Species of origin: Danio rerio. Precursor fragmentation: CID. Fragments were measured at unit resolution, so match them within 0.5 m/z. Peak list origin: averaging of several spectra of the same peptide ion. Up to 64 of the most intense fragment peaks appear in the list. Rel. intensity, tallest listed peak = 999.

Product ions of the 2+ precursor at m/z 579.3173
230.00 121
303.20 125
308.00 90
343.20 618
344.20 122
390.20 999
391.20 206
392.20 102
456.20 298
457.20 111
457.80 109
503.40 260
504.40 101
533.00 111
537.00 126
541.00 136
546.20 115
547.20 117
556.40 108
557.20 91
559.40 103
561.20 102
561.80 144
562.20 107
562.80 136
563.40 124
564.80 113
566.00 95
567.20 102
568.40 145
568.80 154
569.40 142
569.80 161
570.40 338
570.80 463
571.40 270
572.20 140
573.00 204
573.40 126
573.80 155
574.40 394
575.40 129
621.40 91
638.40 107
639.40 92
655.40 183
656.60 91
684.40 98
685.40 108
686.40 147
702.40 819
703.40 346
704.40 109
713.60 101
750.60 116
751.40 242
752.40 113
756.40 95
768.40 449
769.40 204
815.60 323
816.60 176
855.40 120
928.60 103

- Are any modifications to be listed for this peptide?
  The answer is no.

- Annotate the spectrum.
  230.00: b2, 303.20: y2, 343.20: b3, 390.20: y3, 391.20: y3+i, 456.20: b4, 457.20: b4+i, 503.40: y4, 504.40: y4+i, 570.80: precursor-18(2+), 574.40: y5, 575.40: y5+i, 655.40: b6, 656.60: b6+i, 684.40: y6-18, 685.40: y6-17, 702.40: y6, 703.40: y6+i, 751.40: b7-17, 752.40: b7-17+i, 768.40: b7, 769.40: b7+i, 815.60: y7, 816.60: y7+i, 855.40: b8, 928.60: y8

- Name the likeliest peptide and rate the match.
  NDLIQALSQR (confident)

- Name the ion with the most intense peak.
  The annotation at m/z 390.20 is y3, which stands for the last 3 residues (SQR), charge 1+.

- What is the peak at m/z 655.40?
  The annotation at m/z 655.40 is b6, which stands for the first 6 residues (NDLIQA), charge 1+.

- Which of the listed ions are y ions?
  y2, y3, y4, y5, y6, y7 and y8.